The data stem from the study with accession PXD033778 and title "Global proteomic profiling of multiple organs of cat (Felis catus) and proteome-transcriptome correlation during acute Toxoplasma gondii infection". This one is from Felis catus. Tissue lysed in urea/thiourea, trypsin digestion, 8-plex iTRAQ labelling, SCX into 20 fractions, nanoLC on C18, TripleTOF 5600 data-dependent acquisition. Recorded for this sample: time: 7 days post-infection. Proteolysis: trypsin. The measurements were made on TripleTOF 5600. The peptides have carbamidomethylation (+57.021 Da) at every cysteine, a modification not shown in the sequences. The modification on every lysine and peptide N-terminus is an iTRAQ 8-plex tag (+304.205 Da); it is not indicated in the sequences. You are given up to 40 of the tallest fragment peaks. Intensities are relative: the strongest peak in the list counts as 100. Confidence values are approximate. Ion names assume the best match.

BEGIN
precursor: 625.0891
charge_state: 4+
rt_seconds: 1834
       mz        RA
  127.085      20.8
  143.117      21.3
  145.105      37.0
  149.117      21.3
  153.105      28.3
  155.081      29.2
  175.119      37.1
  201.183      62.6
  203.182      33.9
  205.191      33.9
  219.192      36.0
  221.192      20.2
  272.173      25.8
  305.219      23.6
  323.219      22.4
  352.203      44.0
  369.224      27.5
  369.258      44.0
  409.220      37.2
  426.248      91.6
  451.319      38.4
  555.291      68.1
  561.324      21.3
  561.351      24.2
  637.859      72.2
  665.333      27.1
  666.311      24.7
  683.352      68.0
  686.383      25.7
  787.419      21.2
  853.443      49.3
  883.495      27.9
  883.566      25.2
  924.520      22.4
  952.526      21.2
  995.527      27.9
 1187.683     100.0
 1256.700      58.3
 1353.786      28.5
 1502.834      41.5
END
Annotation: 175.119: y1, 272.173: y2, 369.224: y3, 426.248: y4, 555.291: y5, 683.352: y6, 853.443: y8, 995.527: y10, 369.258: b1^2, 1187.683: b5, 637.859: b6^2, 686.383: b7^2, 1502.834: b8, 787.419: b9^2, 352.203: y3-17, 409.220: y4-17, 665.333: y6-18, 666.311: y6-17, 1256.700: b6-18, 1353.786: b7-18, 127.085: int(GP-28), 155.081: int(GP)
Peptide matches:
- KFTSDSPMAAGLQEGPPR | very high
Mods: only the fixed ones
Calculated mass: 2496.3256 Da
Bonds covered: 13 of 17
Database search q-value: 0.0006
Taxon: Felis catus
Residues whose order the peaks leave open: F2-D5, G11-L12